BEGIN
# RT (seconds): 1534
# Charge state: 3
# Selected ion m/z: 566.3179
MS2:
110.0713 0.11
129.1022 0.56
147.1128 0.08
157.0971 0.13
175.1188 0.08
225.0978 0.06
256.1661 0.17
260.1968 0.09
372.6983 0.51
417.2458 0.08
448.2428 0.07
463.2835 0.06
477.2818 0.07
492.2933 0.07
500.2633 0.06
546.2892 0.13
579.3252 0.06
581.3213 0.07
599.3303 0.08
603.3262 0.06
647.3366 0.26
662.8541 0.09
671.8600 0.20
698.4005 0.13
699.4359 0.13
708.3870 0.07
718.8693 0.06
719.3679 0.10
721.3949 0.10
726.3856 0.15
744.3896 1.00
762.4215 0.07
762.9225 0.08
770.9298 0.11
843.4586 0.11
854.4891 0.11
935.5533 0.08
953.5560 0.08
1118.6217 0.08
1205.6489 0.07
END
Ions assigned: 744.3896 y6 | 129.1022 a2 | 372.6983 y6 2+ | 647.3366 y5 | 671.8600 y11 2+ | 256.1661 b3 | 157.0971 b2 | 546.2892 y4 | 854.4891 b8 | 843.4586 y7 | 110.0713 immonium H | 770.9298 y13 2+ | 721.3949 y12 2+ | 662.8541 y11-H2O 2+ | 417.2458 y3 | 175.1188 y1 | 762.9225 y13-NH3 2+ M+1 | 953.5560 b9 | 935.5533 b9-H2O | 1118.6217 y9 | 1205.6489 y10 | 708.3870 b7-H2O | 762.4215 y13-NH3 2+ | 477.2818 b9 2+ | 492.2933 b5 | 603.3262 y10 2+ | 225.0978 int. HS | 579.3252 b6 | 500.2633 int. HSFK
Call: GVVVHSFKVPTELER, very high, 99%
PTMs: none
Formula: C77H125N21O22
Calculated monoisotopic mass: 1695.9308 Da
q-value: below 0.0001
Source protein: Polyphosphate:nucleotide phosphotransferase, PPK2 family (Celly_0138, F0RG13)
Residues: 86-100
Taxon: Cellulophaga lytica

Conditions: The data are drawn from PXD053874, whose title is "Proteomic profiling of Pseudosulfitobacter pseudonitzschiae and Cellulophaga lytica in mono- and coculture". The study's record names Cellulophaga lytica and Pseudosulfitobacter pseudonitzschiae. Sample conditions: material: cells from agar colonies; medium: RMAR agar (1.2% agar). The digestion used trypsin. How were the spectra acquired? On Orbitrap Exploris 480, using HCD.